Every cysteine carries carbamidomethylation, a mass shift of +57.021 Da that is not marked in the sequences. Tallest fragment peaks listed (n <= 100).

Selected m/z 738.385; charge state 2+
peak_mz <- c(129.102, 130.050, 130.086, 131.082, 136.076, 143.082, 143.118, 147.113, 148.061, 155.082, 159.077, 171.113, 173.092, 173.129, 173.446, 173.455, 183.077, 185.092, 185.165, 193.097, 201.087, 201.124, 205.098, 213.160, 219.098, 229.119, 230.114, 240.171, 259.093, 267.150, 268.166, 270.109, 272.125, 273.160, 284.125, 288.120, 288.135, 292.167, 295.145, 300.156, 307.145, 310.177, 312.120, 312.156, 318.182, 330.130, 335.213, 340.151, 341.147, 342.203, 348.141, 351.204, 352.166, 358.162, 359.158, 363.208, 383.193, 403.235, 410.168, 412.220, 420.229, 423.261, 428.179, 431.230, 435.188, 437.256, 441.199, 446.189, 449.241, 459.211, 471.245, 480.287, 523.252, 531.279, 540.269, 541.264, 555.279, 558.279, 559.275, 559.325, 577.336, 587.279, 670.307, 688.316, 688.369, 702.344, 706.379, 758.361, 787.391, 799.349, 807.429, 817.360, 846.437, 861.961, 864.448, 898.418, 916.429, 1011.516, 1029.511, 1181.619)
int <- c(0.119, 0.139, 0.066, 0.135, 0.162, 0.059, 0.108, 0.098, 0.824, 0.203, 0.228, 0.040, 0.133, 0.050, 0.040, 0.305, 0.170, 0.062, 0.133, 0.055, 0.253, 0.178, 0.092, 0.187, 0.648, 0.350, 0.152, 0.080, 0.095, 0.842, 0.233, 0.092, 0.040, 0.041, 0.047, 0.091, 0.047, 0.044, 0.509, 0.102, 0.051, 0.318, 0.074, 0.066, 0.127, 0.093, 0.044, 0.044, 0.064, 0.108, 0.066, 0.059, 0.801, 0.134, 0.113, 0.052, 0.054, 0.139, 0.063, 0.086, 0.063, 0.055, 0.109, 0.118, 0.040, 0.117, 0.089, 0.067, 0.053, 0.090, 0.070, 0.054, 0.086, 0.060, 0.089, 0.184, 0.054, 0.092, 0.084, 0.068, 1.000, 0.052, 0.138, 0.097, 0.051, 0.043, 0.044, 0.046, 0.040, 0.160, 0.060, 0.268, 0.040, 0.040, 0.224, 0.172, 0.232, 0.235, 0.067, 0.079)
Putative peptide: FFGLFGTEPGIYK
Match confidence: near certain, 99%
PTMs: none | Formula: C74H102N14O18 | Theoretical neutral mass: 1474.7497 Da | Matched intensity: 38% | From protein: R3H domain protein (HMPREF0397_1504, D5RE69) | Protein positions: 47-59 | Taxon: Fusobacterium nucleatum
Ion assignments:
147.113: y1
310.177: y2
423.261: y3
480.287: y4
577.336: y5
706.379: y6
807.429: y7
864.448: y8
1011.516: y9
1181.619: y11
295.145: b2
352.166: b3
129.102: y1-H2O
130.086: y1-NH3
292.167: y2-H2O
688.369: y6-H2O
846.437: y8-H2O
267.150: a2
268.166: internal PGI
270.109: internal GTE-H2O
284.125: internal EPG
288.120: internal GTE
318.182: internal FGL
431.230: internal PGIY
435.188: internal FGTE
136.076: imm Y
Likely co-fragmented peptide: SAAESIEEVIVEAE (2+, m/z 738.36): y1 148.061, b2 159.077, y2 219.098, b3 230.114, y3 348.141, b4 359.158, b5 446.189, b6 559.275, b7 688.316, b8 817.360, b9 916.429, b10 1029.511

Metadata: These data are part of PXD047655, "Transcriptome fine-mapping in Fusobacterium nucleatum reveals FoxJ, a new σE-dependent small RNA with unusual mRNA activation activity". Taxonomy: Fusobacterium nucleatum subsp. nucleatum ATCC 23726. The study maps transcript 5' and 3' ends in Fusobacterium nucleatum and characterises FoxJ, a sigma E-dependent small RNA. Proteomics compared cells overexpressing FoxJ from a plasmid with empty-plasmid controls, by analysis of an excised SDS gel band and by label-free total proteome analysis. Cleavage enzyme: trypsin. Fragment spectra were generated by HCD and measured on Orbitrap Fusion.